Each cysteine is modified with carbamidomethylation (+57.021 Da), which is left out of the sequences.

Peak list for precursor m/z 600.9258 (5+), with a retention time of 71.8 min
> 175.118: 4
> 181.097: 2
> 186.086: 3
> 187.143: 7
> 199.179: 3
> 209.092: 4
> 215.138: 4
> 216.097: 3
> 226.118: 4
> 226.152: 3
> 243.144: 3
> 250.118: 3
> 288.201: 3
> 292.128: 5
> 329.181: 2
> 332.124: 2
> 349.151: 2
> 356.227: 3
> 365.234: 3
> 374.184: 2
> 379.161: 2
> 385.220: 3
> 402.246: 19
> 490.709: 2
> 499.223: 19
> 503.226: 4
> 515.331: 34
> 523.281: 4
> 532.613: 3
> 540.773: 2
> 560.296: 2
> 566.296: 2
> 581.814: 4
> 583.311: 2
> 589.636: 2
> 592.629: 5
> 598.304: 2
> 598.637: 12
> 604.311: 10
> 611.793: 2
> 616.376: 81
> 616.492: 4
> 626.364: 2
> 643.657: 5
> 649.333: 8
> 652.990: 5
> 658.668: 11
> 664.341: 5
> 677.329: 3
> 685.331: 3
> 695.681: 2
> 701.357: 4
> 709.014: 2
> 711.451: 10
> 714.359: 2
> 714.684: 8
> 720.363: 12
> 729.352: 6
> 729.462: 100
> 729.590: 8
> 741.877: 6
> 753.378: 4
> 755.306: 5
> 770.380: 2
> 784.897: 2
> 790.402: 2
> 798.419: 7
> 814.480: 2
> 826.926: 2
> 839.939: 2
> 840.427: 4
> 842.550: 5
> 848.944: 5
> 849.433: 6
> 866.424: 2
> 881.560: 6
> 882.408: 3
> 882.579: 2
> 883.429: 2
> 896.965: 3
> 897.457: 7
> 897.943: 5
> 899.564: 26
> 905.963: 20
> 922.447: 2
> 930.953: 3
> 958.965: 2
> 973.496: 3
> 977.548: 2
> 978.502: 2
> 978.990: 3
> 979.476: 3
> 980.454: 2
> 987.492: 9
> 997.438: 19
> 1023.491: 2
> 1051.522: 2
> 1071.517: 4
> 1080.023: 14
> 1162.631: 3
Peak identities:
ion	m/z
y1 +R	175.118
y2 +I	288.201
y3 +N	402.246
y4 +L	515.331
y5 +T	616.376
y6 +L	729.462
y6 2+	365.234
y7 +I	842.550
y8 +G	899.564
b2 +NK	243.144
b3 +M	374.184
b4 +E	503.226
b6 +IH	753.378
b7 +E	882.408
b8 +D	997.438
b8 2+	499.223
b10 2+ +PK	611.793
b11 2+ +F	685.331
b12 2+ +L	741.877
b13 2+ +I	798.419
b13 3+	532.613
b14 2+ +T	848.944
b14 3+	566.296
b15 2+ +N	905.963
b15 3+	604.311
b16 2+ +Y	987.492
b16 3+	658.668
b17 2+ +Q	1051.522
b17 3+	701.357
b18 2+ +G	1080.023
b18 3+	720.363
y3-NH3	385.220
y6-H2O	711.451
y6-H2O 2+	356.227
y8-H2O	881.560
b2-NH3	226.118
b5-H2O	598.304
b8-NH3 2+	490.709
b14-H2O 2+	839.939
b14-NH3 2+	840.427
b15-H2O 2+	896.965
b15-NH3 2+	897.457
b16-H2O 2+	978.502
b16-NH3 2+	978.990
b18-NH3 2+	1071.517
int(QG)	186.086
int(IT-CO)	187.143
int(IT)	215.138
int(TN)	216.097
int(YQ)	292.128
int(ITN)	329.181
int(YQG)	349.151
int(TNY)	379.161
Interpretation: NKMEIHEDPKFLITNYQGILTLNIR 99%
Mods: none; Molecular formula: C135H218N36O39S; Calculated mass: 2999.5903 Da; Precursor error: +0.8 ppm; Intensity explained: 76%; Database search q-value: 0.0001; Species: Mus musculus; Order not fixed by the main ion series: N1-K2, I5-H6, P9-K10

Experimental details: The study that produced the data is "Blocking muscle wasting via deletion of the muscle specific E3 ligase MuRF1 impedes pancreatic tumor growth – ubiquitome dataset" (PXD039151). Sample: Mus musculus. The study asks whether the muscle-specific E3 ubiquitin ligase MuRF1 is required for muscle wasting caused by pancreatic cancer. Wild-type and MuRF1 knockout mice received orthotopic KPC pancreatic tumor cells or saline (sham), and tibialis anterior muscles were collected over tumor progression. This dataset covers the ubiquitinome, measured on pooled muscle samples per group. Sample conditions: material: tibialis anterior muscle (pooled); extract: diGly (K-ε-GG) ubiquitin remnant peptide enrichment. The peptides result from digestion with trypsin. Fragmentation was carried out by HCD, with Orbitrap Fusion Lumos as the instrument.